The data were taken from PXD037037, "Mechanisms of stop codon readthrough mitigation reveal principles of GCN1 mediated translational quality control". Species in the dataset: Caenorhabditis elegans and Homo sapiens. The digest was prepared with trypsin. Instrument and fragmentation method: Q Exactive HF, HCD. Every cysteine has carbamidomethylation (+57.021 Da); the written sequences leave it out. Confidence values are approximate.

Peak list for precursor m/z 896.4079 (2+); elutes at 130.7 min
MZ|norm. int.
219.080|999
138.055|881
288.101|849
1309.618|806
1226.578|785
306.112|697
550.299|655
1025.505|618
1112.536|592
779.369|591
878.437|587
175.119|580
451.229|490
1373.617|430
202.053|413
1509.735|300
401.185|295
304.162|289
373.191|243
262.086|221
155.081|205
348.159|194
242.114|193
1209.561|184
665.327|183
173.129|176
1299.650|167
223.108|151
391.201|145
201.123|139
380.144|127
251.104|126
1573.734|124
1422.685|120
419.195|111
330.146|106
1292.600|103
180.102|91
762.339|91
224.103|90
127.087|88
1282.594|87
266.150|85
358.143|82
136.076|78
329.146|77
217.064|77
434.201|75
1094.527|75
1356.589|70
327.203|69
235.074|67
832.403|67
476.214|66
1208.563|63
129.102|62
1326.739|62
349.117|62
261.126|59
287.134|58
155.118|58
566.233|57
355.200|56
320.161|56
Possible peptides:
* AM(+15.99)SIM(+15.99)NSFVNDVFER [high, 99%]
Modifications: oxidation on M2 and oxidation on M5
Formula: C76H118N20O26S2
Precursor mass error: +2.5 ppm
Explained intensity: 79%
Bonds covered: 13 of 14
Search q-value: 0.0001
Order not shown by the fragments: A1-M2
Ion assignments:
ion	m/z
b2	219.080
b3-H2O	288.101
y11-CH4SO	1309.618
y10	1226.578
b3	306.112
y4	550.299
y8	1025.505
y9	1112.536
y6	779.369
y7	878.437
y1	175.119
y3	451.229
y11	1373.617
y13-CH4SO	1509.735
b4-H2O	401.185
y2	304.162
internal-M(+15.99)N	262.086
b2-CH4SO	155.081
internal-M(+15.99)SI	348.159
b3-CH4SO	242.114
y10-NH3	1209.561
y5	665.327
internal-SI-CO	173.129
a4	391.201
internal-SI	201.123
y13	1573.734
b4	419.195
internal-M(+15.99)SI-H2O	330.146
y6-NH3	762.339
internal-VND	329.146
internal-M(+15.99)S-H2O	217.064
y3-NH3	434.201
y9-H2O	1094.527
y11-NH3	1356.589
internal-M(+15.99)S	235.074
internal-FVND	476.214
y10-H2O	1208.563
internal-M(+15.99)NS	349.117
internal-IM(+15.99)	261.126
y2-NH3	287.134
b5	566.233
b4-CH4SO	355.200